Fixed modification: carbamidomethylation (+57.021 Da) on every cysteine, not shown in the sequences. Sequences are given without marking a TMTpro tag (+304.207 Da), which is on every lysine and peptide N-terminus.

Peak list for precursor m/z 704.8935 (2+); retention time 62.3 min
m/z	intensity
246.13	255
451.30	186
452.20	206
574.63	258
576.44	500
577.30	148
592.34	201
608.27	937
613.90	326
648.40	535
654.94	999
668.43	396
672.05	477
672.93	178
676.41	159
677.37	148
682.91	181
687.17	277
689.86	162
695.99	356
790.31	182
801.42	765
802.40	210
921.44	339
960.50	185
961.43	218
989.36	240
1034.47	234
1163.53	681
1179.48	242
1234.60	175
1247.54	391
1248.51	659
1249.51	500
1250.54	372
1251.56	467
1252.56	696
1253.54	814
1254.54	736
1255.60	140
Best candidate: GMDVTLLEAR (confidence 0.98)
Mods: only the fixed ones
Calculated mass: 1407.7716 Da
Matched intensity: 27%
Cleavages seen: 5 of 9
Protein: Lysine-specific histone demethylase 1A (KDM1A, O60341)
Observed mass: 1407.772 Da
Assigned peaks:
* 608.27 = b3
* 801.42 = y7
* 1163.53 = b8
* 695.99 = precursor-18^2
* 921.44 = b6
* 246.13 = y2
* 1034.47 = b7
* 802.40 = y7 iso1
* 790.31 = b5-18
* 1234.60 = b9

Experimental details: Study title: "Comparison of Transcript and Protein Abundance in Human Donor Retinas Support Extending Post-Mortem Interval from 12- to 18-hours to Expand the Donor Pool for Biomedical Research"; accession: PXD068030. The sample derives from Homo sapiens. Sample details: material: retina (macular punch inferior to fovea); mixed in multiplex: post-mortem interval 12 h and 18 h, 7 donors; fraction: high pH fraction 22% acetonitrile. Protease: trypsin. Precursors were fragmented using CID; instrument: Orbitrap Eclipse. Fragment masses are of low resolution, good to about 0.5 m/z.